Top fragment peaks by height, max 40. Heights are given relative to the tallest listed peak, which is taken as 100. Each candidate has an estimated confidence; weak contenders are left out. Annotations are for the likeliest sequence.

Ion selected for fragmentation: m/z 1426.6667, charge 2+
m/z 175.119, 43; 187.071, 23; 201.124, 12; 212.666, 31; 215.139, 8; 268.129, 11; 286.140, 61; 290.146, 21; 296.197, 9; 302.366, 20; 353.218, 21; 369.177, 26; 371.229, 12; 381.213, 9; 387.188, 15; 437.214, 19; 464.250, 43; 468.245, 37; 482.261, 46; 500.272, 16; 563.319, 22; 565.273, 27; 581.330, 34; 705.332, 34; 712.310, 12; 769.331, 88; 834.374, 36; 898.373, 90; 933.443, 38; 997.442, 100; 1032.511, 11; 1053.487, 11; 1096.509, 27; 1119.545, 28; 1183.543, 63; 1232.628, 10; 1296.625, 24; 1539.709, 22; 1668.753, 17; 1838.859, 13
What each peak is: y1+ = 175.119, b2+ = 187.071, internal TV = 201.124, internal IT = 215.139, b3-H2O+ = 268.129, b3+ = 286.140, y2+ = 290.146, internal GVIT = 371.229, b4-H2O+ = 381.213, y3+ = 437.214, b5-H2O+ = 482.261, b5+ = 500.272, y4+ = 565.273, b6-H2O+ = 581.330, y6-CH4SO+ = 705.332, y5+ = 712.310, y6+ = 769.331, y7-CH4SO+ = 834.374, y7+ = 898.373, y8-CH4SO+ = 933.443, y8+ = 997.442, y9-CH4SO+ = 1032.511, b11-H2O+ = 1053.487, y9+ = 1096.509, y10-CH4SO+ = 1119.545, y10+ = 1183.543, y11-CH4SO+ = 1232.628, y11+ = 1296.625, y13+ = 1539.709, y14+ = 1668.753, y16+ = 1838.859
Hits:
1. EGVITVEDGNGLENELSVVEGM[+15.9949]QFDR	0.98
Mods: oxidation on M22
Explained intensity: 81%
Cleavages seen: 17 of 25
Protein: Chaperonin GroEL (groEL, Q5ZXP3)
Organism: Legionella pneumophila
Observed mass: 2851.319 Da
Residues whose order the peaks leave open: E1-G2, I4-T5, V6-N10, G11-L12, N14-E15

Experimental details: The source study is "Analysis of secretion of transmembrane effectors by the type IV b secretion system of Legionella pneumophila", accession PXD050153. Sampled organism(s): Legionella pneumophila. Proteins were digested with trypsin. For these measurements the instrument was Q Exactive and fragmentation was done by HCD.